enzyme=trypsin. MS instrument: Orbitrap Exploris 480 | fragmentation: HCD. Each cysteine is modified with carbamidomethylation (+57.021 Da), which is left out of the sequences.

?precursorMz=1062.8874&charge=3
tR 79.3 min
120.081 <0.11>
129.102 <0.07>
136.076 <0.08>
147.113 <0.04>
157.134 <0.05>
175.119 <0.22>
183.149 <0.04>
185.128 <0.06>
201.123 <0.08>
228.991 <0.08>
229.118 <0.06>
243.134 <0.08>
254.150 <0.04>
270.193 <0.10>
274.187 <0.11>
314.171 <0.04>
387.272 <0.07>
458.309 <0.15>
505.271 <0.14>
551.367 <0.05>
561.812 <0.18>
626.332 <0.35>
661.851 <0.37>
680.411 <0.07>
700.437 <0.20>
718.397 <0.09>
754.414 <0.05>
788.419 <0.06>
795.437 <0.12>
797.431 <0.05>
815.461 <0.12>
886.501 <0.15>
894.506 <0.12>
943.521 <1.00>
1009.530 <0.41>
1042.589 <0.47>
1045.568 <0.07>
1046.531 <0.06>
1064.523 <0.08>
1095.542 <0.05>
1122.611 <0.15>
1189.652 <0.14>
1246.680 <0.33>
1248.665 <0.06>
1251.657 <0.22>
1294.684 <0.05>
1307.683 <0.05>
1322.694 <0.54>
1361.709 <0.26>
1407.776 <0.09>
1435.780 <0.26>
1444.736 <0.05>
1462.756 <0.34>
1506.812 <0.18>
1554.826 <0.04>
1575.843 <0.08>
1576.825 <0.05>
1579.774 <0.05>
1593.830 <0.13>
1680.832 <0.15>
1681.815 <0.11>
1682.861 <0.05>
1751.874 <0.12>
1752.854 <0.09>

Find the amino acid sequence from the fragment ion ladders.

The uncharged mass of the precursor at m/z 1062.8874 (3+) is 3185.640 Da.

y ladder as read from the C-terminus, with water plus a proton (19.018) as the base:
y1 175.119: +156.101 = R
y2 274.187: +99.068 = V
y3 387.272: +113.085 = L/I
y4 458.309: +71.037 = A
y6 700.437: +242.128 = a gap that fits E + L/I, or K + N (order open)
y7 815.461: +115.024 = D
y8 886.501: +71.040 = A
y9 943.521: +57.020 = G
y10 1042.589: +99.068 = V
y11 1189.652: +147.063 = F
y12 1246.680: +57.028 = G
y13 1361.709: +115.029 = a gap consistent with D
y14 1462.756: +101.047 = T
y16 1680.832: +218.076 = a gap that fits A + M(+15.99), or M + S (order open)
y17 1751.874: +71.042 = A
How far from the last y ion to MH+? 1434.77 = a gap of unknown composition

b series, read from the N-terminus, starting from a proton (1.007):
b2 270.193: +269.186 = a gap that fits L/I + R (order open)
b 551.367: +281.174 = a gap of unknown composition
b 680.411: +129.044 = E
b 795.437: +115.026 = D
b 894.506: +99.069 = V
b 1009.530: +115.024 = D
b 1122.611: +113.081 = L/I
b 1251.657: +129.046 = E
b 1322.694: +71.037 = A
b 1435.780: +113.086 = L/I
b 1506.812: +71.032 = A

Partial sequence: (269.186 Da)(281.174 Da)EDVDLEALA(218.076 Da)T(115.029 Da)GFVGAD(242.128 Da)ALVR. Leu and Ile weigh the same, so both are written L.

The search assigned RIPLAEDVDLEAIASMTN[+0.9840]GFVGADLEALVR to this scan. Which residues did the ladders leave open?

269.186: RI, 269.185 by calculation
281.174: PLA, 281.174 by calculation
218.076: SM, 218.073 by calculation
115.029: N[+0.9840], 115.027 by calculation
242.128: LE, 242.127 by calculation
Calculated mass 3185.628 Da; observed 3185.640 Da.

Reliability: confident
Labelled peaks: 175.12: y1, 274.19: y2, 387.27: y3, 458.31: y4, 700.44: y6, 815.46: y7, 886.50: y8, 943.52: y9, 1042.59: y10, 1189.65: y11, 1246.68: y12, 1361.71: y13, 1462.76: y14, 1680.83: y16, 1751.87: y17, 270.19: b2, 551.37: b5, 680.41: b6, 795.44: b7, 894.51: b8, 1009.53: b9, 505.27: b9 2+, 1122.61: b10, 561.81: b10 2+, 1251.66: b11, 626.33: b11 2+, 1322.69: b12, 661.85: b12 2+, 1435.78: b13, 718.40: b13 2+, 1506.81: b14, 797.43: b15 2+, 1444.74: y14-H2O, 1575.84: b15-H2O, 1576.83: b15-NH3, 788.42: b15-H2O 2+, 1064.52: b20-NH3 2+, 1407.78: a13, 1593.83: prec 2+, 157.13: internal-LA-CO, 185.13: internal-LA, 201.12: internal-DL-CO, 229.12: internal-DL, 243.13: internal-LE, 314.17: internal-LAE, 120.08: F immonium